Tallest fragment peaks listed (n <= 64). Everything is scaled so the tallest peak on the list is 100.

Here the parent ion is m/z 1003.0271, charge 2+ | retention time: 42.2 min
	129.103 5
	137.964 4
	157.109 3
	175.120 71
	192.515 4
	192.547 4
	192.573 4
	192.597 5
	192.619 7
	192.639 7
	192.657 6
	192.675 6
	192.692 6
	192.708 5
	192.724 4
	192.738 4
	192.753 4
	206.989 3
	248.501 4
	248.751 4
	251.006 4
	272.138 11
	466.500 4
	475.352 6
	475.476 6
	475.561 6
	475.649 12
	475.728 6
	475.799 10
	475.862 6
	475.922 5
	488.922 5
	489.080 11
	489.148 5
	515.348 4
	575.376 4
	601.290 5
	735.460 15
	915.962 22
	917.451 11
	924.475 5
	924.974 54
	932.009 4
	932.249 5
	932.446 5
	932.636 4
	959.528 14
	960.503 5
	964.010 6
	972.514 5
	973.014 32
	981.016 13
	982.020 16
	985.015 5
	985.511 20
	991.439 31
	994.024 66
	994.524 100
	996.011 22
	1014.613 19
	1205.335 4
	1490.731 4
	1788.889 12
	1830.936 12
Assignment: RDTVETSSDSVIAEIARR
Match confidence: highly likely, 90%
PTMs: none; Formula: C81H141N27O32; Calculated mass: 2004.0236 Da; Bonds covered: 5 of 17; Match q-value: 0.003; From protein: Protein SLX4IP (SLX4IP, Q5VYV7); Residues: 187-204; Organism: Homo sapiens; Measured neutral mass: 2004.040 Da; Order not fixed by the main ion series: T3-D9, S10-E14, I15-R17
What each peak is: y1-H2O = 157.109, y1 = 175.120, b2 = 272.138, y4 = 515.348, b17++ = 915.962, y17++ = 924.974, b9 = 991.439, precursor-H2O++ = 994.024, precursor-NH3++ = 994.524, y9 = 1014.613, b17 = 1830.936

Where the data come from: Origin (species): Homo sapiens. Experimental condition: strain: HEK293T; material: cells; genotype: stable expression of C-terminal SFB-tagged SLX4IP; treatment: untreated; extract: tandem affinity purification (streptavidin and S-protein beads). Protease used: trypsin. The spectra come from Q Exactive, and fragmentation was by HCD.